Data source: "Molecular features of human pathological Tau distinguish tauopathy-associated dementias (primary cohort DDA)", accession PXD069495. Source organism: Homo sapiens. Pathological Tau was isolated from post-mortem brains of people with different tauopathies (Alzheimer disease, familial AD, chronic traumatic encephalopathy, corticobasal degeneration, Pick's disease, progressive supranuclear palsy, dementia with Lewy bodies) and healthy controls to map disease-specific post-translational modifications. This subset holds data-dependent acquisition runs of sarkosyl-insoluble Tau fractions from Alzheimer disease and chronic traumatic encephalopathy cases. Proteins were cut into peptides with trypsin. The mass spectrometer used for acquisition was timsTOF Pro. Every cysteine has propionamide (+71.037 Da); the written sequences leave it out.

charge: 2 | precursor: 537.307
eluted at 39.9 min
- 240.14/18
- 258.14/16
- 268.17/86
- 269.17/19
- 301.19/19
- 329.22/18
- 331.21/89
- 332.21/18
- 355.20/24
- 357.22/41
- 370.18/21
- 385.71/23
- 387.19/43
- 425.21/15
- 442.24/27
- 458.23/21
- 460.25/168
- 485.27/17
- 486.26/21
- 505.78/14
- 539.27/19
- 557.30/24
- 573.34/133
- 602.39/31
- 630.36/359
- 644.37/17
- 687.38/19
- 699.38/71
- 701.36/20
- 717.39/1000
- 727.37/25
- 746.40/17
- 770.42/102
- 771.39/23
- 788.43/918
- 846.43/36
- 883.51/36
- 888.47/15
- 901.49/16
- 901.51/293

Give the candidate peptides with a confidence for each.
ATLASGLEVGR
Match probability: 99%
Lower-ranked matches: none in contention

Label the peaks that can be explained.
m/z 717.39: y7
m/z 788.43: y8
m/z 630.36: y6
m/z 901.51: y9
m/z 460.25: y4
m/z 573.34: y5
m/z 770.42: y8-H2O
m/z 331.21: y3
m/z 268.17: b3-H2O
m/z 699.38: y7-H2O
m/z 387.19: internal-SGLE
m/z 357.22: b4
m/z 883.51: y9-H2O
m/z 442.24: y4-H2O
m/z 385.71: y8-H2O++
m/z 329.22: a4

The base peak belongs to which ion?
Peak at m/z 717.39, assigned y7: the last 7 residues (SGLEVGR), charge 1+.

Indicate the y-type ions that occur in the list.
y3, y4, y5, y6, y7, y8 and y9.

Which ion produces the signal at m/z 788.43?
The identity of the m/z 788.43 peak is y8: the last 8 residues (ASGLEVGR), charge 1+.

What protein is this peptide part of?
Sodium/potassium-transporting ATPase subunit alpha-2 (ATP1A2, P50993), residues 269 to 279.